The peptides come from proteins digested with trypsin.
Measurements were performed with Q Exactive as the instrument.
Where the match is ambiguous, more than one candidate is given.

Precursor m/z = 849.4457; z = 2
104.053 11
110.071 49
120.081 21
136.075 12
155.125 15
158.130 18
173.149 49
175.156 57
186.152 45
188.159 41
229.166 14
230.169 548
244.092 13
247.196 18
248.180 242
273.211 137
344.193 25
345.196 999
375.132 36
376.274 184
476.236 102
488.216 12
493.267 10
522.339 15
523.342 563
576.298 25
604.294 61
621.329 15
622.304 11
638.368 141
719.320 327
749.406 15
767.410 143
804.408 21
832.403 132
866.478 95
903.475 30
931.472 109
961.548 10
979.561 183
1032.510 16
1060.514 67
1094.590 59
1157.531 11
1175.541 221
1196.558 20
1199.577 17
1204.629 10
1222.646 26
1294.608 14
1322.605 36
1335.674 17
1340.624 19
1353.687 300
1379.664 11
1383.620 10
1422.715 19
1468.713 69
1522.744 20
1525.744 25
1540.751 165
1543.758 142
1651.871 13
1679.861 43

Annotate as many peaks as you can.
376.274: y1+ +K(+229.16), 523.342: y2+ +F, 638.368: y3+ +D, 767.410: y4+ +E, 866.478: y5+ +V, 979.561: y6+ +L, 1094.590: y7+ +D, 604.294: b3+ +(+229.16)-NME, 719.320: b4+ +D, 832.403: b5+ +L, 931.472: b6+ +V, 1060.514: b7+ +E, 1175.541: b8+ +D, 1322.605: b9+ +F, 749.406: y4-H2O+, 961.548: y6-H2O+, 1157.531: b8-H2O+, 576.298: a3+, 804.408: a5+, 903.475: a6+, 1294.608: a9+, 104.053: imm(M), 120.081: imm(F), 230.169: intact tag

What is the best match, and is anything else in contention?
(+229.16)-NMEDLVEDFK(+229.16) (0.99)

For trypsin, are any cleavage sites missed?
It has none.

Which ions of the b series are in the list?
b3, b4, b5, b6, b7, b8 and b9.